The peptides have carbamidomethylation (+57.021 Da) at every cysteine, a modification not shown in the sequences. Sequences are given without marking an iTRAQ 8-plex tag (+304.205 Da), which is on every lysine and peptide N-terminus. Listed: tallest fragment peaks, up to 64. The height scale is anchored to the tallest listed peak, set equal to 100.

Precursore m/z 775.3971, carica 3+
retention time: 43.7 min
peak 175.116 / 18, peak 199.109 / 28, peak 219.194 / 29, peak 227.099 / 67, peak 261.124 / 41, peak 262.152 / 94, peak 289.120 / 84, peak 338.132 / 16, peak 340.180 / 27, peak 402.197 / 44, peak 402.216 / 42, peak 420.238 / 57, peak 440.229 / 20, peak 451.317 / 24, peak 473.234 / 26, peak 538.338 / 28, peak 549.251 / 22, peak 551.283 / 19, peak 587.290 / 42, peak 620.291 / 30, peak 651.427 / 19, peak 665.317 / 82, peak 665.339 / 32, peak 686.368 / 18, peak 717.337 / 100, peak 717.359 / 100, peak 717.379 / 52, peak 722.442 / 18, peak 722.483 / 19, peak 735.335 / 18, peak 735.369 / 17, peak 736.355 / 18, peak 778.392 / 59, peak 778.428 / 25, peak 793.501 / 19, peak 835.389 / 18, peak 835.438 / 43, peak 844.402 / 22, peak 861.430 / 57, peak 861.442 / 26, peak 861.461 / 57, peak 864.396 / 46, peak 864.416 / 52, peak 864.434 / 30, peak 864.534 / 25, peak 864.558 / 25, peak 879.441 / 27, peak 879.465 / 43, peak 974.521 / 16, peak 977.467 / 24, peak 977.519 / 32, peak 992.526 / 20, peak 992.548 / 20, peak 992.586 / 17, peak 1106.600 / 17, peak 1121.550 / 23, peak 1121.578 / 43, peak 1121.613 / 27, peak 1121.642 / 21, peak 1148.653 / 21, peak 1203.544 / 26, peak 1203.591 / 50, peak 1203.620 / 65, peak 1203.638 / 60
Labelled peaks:
175.116 y1
262.152 y2
620.291 y6
717.359 y7
864.416 y8
977.519 y9
1203.591 y11
420.238 b1
551.283 b2
665.317 b3
778.392 b4
879.465 b5
992.548 b6
1121.578 b7
861.442 b5-18
974.521 b6-18
What it could be:
  DMNLTLEPEIFPAATDSR, confident
Formula: C94[13C]7H162N25[15N]O34S
Precursor mass error: +0.9 ppm
Cleavages seen: 13 of 17
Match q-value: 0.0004
Protein match: N-acyl-aliphatic-L-amino acid amidohydrolase (GFUS, A0ABI8A0W7)
Residues: 383-400

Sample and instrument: The biological source of the sample is Felis catus. Recorded for this sample: time: 7 days post-infection. Peptides were generated by digestion with trypsin. Recorded on TripleTOF 5600.